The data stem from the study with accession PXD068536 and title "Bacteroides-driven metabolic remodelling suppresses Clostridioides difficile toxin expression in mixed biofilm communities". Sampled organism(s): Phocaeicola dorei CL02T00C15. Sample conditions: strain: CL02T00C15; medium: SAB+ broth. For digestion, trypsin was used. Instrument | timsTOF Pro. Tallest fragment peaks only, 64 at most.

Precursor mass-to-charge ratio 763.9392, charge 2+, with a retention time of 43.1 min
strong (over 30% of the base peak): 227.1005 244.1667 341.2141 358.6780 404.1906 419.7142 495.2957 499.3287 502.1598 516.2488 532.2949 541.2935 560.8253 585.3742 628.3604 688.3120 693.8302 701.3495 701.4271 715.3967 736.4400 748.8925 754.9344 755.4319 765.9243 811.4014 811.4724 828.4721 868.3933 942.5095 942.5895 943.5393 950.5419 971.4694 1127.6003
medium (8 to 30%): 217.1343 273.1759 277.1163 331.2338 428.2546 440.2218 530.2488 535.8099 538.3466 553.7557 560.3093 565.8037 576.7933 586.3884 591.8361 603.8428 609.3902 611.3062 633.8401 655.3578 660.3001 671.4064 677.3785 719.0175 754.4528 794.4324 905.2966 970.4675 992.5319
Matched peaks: 585.3742 = y5; 811.4724 = y7; 277.1163 = b2; 560.3093 = b5; 942.5095 = b8; 950.5419 = y8-NH3; 560.8253 = y10-NH3^2; 754.9344 = prec-H2O^2; 755.4319 = prec-NH3^2
Putative IDs:
  EFLVARPEPSLLR	0.90
PTMs: none | Formula: C70H115N19O19 | Theoretical neutral mass: 1525.8617 Da | Bond coverage: 4 of 12 | Neutral mass: 1525.864 Da | Order taken from the database: E1-F2, L3-A5, P7-E8, P9-R13